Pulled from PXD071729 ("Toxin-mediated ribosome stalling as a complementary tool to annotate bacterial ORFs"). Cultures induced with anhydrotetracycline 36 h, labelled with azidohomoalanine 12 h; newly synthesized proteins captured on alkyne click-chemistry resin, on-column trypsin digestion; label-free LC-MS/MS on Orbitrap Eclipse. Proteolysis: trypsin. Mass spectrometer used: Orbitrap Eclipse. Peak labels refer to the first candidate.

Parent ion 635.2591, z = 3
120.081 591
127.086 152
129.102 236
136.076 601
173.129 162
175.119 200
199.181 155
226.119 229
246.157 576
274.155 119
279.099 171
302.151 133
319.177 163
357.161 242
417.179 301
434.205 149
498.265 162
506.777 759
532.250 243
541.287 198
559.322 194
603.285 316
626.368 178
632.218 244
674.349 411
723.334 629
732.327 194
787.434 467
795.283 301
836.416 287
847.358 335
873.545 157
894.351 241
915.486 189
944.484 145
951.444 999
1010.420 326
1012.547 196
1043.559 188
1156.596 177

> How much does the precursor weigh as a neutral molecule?
It comes to 1902.755 Da, via (m/z − 1.00728) × 3.

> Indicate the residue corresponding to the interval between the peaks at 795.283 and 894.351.
The gap is 99.068, which matches valine (V), residue mass 99.068.

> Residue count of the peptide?
The peptide is 16 residues long.

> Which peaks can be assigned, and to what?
{"136.076": "imm Y", "246.157": "y2", "847.358": "y8", "1010.420": "y9", "603.285": "y6", "795.283": "b6", "632.218": "b5", "532.250": "y5", "357.161": "b3", "894.351": "b7", "175.119": "y1", "732.327": "y7", "302.151": "y6²⁺"}

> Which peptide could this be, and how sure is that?
C[Carbamidomethyl]PVC[Carbamidomethyl]DYVYDEANGDAR [high, 99%]
Further peaks fit a co-eluting peptide: IGSPQIDAAIER [z=2] - y5 559.322, y6 674.349, y7 787.434, y8 915.486, y9 1012.547, y11 1156.596